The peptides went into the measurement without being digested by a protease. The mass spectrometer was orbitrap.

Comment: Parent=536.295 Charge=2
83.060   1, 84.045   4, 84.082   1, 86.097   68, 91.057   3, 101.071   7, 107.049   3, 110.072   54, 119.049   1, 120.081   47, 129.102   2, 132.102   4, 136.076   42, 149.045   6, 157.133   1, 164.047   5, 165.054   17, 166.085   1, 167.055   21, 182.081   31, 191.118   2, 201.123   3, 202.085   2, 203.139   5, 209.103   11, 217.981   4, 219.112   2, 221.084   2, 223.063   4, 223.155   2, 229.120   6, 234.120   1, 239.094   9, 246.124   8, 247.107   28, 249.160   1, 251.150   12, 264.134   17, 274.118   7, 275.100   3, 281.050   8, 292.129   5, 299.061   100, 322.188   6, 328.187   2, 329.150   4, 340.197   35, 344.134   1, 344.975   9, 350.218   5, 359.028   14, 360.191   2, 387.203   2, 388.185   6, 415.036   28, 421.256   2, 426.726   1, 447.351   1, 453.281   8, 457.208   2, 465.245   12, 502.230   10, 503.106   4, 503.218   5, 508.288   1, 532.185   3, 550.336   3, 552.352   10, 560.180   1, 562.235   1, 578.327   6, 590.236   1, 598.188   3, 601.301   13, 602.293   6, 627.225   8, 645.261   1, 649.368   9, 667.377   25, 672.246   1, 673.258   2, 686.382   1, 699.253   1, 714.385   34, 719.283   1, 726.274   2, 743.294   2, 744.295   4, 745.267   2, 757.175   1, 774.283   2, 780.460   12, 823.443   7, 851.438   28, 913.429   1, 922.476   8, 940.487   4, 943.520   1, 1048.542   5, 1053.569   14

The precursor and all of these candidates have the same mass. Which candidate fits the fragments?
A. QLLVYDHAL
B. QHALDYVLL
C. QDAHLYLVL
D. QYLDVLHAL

It is D, QYLDVLHAL.

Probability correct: 0.99
Assigned peaks: 84.05 imm Q-NH3, 86.10 imm L/I, 101.07 a1, 110.07 imm H, 132.10 y1, 136.08 imm Y, 201.12 internal-LD-CO, 203.14 y2, 209.10 internal-HA, 223.16 internal-LH-CO, 229.12 internal-LD, 251.15 internal-LH, 264.13 a2, 274.12 b2-H2O, 275.10 b2-NH3, 292.13 b2, 322.19 y3-H2O, 328.19 internal-LDV, 340.20 y3, 350.22 internal-VLH, 387.20 b3-H2O, 388.19 b3-NH3, 421.26 internal-VLHA, 453.28 y4, 465.25 internal-DVLH, 502.23 b4-H2O, 503.22 b4-NH3, 552.35 y5, 601.30 b5-H2O, 649.37 y6-H2O, 667.38 y6, 714.39 b6-H2O, 780.46 y7, 851.44 b7-H2O, 922.48 b8-H2O, 940.49 b8, 943.52 y8